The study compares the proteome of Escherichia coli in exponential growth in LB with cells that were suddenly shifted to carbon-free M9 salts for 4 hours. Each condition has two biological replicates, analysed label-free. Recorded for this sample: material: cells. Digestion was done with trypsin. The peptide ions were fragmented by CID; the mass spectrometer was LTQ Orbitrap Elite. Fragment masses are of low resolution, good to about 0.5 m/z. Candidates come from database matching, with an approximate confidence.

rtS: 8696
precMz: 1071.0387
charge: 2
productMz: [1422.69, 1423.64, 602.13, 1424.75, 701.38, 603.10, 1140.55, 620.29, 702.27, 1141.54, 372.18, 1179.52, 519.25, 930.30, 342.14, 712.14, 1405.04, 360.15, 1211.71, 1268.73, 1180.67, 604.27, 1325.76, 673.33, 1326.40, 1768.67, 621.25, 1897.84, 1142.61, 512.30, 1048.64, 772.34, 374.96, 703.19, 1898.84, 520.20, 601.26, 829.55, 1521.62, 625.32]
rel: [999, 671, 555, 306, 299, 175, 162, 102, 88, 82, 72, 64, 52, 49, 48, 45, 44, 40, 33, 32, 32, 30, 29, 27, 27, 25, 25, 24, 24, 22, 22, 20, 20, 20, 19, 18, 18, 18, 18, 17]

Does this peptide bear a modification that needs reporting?
Yes (cyclisation to pyroglutamate on the N-terminus).

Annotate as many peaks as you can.
512.30 is y4, 625.32 is y5 +L, 772.34 is y6 +F, 829.55 is y7 +G, 1140.55 is y10 +PIT, 1268.73 is y12 +GA, 1325.76 is y13 +G, 1422.69 is y14 +P, 712.14 is y14^2, 372.18 is b3 +(pyro)-QME, 519.25 is b4 +F, 620.29 is b5 +T, 930.30 is b9, 1897.84 is b18, 602.13 is b5-H2O, 701.38 is b6-H2O, 520.20 is b4 13C, 603.10 is b5-H2O 13C, 621.25 is b5 13C, 1141.54 is y10 13C, 1423.64 is y14 13C, 1898.84 is b18 13C

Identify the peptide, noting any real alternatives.
(pyro)-QMEFTVPGGAPITGFLHMPK - high

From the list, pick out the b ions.
b3, b4, b5, b9 and b18.

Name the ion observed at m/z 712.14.
mz=712.14; ion=y14^2; description=the last 14 residues (PGGAPITGFLHMPK), charge 2+

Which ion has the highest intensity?
Ion: y14. m/z: 1422.69. Corresponds to the last 14 residues (PGGAPITGFLHMPK), charge 1+.

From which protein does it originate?
Esterase FrsA (frsA, Q8X7N7), residues 170 to 189.